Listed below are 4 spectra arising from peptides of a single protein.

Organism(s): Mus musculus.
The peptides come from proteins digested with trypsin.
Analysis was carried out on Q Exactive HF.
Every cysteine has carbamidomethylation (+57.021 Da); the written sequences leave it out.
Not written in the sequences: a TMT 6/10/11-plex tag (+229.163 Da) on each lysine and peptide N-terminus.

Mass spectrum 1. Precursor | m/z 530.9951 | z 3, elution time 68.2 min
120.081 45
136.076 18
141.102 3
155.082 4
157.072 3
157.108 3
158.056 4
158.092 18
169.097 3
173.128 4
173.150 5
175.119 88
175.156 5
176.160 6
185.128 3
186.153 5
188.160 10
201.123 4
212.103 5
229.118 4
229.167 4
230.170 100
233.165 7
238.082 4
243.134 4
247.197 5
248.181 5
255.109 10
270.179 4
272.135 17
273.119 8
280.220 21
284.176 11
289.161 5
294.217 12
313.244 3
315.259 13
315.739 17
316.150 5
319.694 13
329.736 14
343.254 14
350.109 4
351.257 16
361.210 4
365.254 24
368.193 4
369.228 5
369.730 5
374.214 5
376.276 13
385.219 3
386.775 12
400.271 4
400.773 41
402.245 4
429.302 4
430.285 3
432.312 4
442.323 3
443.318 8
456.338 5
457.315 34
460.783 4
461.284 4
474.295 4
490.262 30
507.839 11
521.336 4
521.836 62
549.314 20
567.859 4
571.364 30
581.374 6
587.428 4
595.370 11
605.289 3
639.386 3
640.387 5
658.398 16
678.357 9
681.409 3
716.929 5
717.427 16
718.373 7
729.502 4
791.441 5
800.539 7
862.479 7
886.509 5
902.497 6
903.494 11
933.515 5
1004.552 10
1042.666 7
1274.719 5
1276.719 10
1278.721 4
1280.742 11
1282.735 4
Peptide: KAAALEFLNR - secure, 99%
Peak annotations: 120.081 = imm. F; 157.108 = y1-H2O+; 158.092 = y1-NH3+; 175.119 = y1+; 185.128 = internal AL; 230.170 = whole tag; 243.134 = internal LE; 272.135 = y2-NH3+; 289.161 = y2+; 294.217 = b1++; 329.736 = b2++; 365.254 = b3++; 385.219 = y3-NH3+; 400.773 = b4++; 402.245 = y3+; 457.315 = b5++; 521.836 = b6++; 549.314 = y4+; 587.428 = b1+; 595.370 = b7++; 678.357 = y5+; 729.502 = b3+; 791.441 = y6+; 800.539 = b4+; 862.479 = y7+; 933.515 = y8+; 1004.552 = y9+; 1042.666 = b6+
Looks chimeric with: ILDSLDR (2+), giving 456.338 = b2+; 490.262 = y4+; 571.364 = b3+; 605.289 = y5+; 658.398 = b4+; 718.373 = y6+; 886.509 = b6+

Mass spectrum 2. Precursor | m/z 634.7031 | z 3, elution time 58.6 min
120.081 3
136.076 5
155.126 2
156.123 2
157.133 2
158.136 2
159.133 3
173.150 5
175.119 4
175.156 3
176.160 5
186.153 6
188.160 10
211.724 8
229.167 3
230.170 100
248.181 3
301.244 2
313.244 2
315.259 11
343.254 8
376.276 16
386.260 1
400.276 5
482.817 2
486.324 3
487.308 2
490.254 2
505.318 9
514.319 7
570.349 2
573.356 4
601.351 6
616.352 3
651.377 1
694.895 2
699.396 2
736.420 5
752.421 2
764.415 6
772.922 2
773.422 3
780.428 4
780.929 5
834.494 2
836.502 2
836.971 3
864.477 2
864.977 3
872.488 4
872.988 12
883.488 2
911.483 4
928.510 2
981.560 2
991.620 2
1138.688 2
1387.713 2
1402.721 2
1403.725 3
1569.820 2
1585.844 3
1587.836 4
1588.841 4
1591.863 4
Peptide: IGNSYFKEEK - secure, 99%
Peak annotations: 120.081 = imm. F; 136.076 = imm. Y; 230.170 = whole tag; 315.259 = a1+; 343.254 = b1+; 376.276 = y1+; 400.276 = b2+; 486.324 = a3+; 487.308 = y2-H2O+; 505.318 = y2+; 514.319 = b3+; 573.356 = a4+; 601.351 = b4+; 616.352 = y3-H2O+; 651.377 = y6++; 694.895 = y7++; 699.396 = b8++; 736.420 = a5+; 764.415 = b5+; 780.428 = y9++; 780.929 = y9++ iso1; 883.488 = a6+; 911.483 = b6+; 991.620 = y4+; 1138.688 = y5+

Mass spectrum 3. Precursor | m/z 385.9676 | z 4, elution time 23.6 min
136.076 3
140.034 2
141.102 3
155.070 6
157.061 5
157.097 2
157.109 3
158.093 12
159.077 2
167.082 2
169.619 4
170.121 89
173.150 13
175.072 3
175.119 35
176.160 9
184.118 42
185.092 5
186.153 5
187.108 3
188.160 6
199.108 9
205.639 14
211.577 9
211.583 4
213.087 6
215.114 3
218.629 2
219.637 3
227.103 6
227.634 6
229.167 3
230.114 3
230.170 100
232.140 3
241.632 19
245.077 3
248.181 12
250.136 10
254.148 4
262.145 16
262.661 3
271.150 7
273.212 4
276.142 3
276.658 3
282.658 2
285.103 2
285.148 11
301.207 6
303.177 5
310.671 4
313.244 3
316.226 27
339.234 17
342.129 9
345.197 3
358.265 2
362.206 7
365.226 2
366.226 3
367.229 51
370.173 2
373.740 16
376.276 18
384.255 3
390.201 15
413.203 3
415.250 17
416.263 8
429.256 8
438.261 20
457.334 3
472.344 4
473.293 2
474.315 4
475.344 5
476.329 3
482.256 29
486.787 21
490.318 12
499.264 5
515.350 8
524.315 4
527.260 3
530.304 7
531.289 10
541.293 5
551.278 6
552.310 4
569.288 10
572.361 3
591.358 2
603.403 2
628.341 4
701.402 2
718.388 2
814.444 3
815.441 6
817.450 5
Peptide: HDSPEDVKR - secure, 99%
Peak annotations: 157.109 = y1-H2O+; 158.093 = y1-NH3+; 175.119 = y1+; 184.118 = b1++; 230.170 = whole tag; 241.632 = b2++; 276.142 = b3-H2O++; 285.148 = b3++; 316.226 = y3++; 339.234 = a1+; 342.129 = internal PED; 365.226 = y4-NH3++; 367.229 = b1+; 373.740 = y4++; 429.256 = y5-H2O++; 438.261 = y5++; 482.256 = b2+; 486.787 = y6++; 515.350 = y2-NH3+; 530.304 = y7++; 541.293 = a3+; 551.278 = b3-H2O+; 569.288 = b3+; 572.361 = internal DVK; 701.402 = internal EDVK

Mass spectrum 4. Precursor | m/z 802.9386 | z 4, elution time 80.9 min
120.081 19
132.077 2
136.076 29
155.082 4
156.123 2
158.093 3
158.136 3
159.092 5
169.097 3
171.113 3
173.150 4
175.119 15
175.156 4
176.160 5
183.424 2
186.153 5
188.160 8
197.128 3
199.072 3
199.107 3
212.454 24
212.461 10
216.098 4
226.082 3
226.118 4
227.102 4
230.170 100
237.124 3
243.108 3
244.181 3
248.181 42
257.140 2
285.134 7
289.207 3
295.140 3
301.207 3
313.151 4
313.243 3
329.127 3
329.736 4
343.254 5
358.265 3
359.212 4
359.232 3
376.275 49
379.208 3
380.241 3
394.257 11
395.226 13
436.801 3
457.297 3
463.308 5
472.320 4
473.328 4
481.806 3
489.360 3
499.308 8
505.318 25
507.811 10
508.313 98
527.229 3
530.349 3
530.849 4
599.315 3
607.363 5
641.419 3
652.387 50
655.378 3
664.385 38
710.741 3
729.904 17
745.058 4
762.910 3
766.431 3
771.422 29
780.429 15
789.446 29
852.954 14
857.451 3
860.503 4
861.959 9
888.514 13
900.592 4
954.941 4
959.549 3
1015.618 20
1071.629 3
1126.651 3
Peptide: AKELDPTNMTYITNQAAVHFEK - secure, 99%
Peak annotations: 120.081 = imm. F; 136.076 = imm. Y; 171.113 = internal AV; 199.107 = internal PT; 216.098 = internal TN; 230.170 = whole tag; 243.108 = internal NQ; 257.140 = internal HF-CO; 285.134 = internal HF; 295.140 = internal PTN-H2O; 301.207 = b1+; 313.151 = internal PTN; 329.736 = b2++; 358.265 = y1-H2O+; 376.275 = y1+; 379.208 = internal AAVH; 394.257 = b3++; 395.226 = y4++; 499.308 = b5-H2O++; 505.318 = y2+; 508.313 = b5++; 607.363 = b7++; 652.387 = y3+; 655.378 = b8-H2O++; 664.385 = b8++; 729.904 = b9++; 780.429 = b10++; 789.446 = y4+; 852.954 = b11-H2O++; 861.959 = b11++; 888.514 = y5+; 900.592 = b4+; 959.549 = y6+; 1015.618 = b5+

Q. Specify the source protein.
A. Stress-induced-phosphoprotein 1 (Stip1, Q60864).

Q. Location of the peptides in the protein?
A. KAAALEFLNR (78-87), AKELDPTNMTYITNQAAVHFEK (251-272), IGNSYFKEEK (306-315), HDSPEDVKR (479-487).

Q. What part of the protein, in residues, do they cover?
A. Coverage 9% (51/543 residues).